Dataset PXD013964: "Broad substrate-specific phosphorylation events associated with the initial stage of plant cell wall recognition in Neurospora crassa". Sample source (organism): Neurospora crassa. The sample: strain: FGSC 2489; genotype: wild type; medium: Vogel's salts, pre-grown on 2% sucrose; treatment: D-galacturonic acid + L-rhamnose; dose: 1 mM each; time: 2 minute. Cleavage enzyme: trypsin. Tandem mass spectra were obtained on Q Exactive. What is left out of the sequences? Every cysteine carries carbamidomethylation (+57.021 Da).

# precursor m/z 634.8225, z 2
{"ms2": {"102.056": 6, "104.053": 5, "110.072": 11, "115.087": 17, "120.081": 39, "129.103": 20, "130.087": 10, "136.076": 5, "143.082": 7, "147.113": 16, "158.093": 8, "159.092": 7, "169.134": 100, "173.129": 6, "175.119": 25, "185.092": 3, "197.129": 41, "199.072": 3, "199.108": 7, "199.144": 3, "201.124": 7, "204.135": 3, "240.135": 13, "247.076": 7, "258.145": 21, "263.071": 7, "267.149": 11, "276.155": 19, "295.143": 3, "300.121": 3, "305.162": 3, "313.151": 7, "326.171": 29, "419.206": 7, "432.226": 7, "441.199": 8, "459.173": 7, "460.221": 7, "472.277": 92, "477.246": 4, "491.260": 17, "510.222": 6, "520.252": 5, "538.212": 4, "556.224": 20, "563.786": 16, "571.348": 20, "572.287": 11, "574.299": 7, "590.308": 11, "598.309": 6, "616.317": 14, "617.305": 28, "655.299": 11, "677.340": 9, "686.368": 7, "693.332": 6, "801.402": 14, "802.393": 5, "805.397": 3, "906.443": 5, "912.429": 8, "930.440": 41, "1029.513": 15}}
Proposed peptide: AAPVEDDVPVEK (0.99)
Molecular formula: C55H89N13O21
Calculated monoisotopic mass: 1267.6296 Da
Precursor mass error: +0.7 ppm
Backbone bonds with an ion: 9 of 11
Protein's organism: Neurospora crassa
Peak labels:
y1	147.113
y2	276.155
y4	472.277
y5	571.348
y6	686.368
y7	801.402
y8	930.440
y9	1029.513
y10 2+	563.786
b2	143.082
b3	240.135
y1-H2O	129.103
y1-NH3	130.087
y2-H2O	258.145
y8-H2O	912.429
a2	115.087
int(PVE)	326.171
int(PVED)	441.199
int(VEDD)	459.173
int(PVEDD)	556.224
int(PVEDDV)	655.299
immonium E	102.056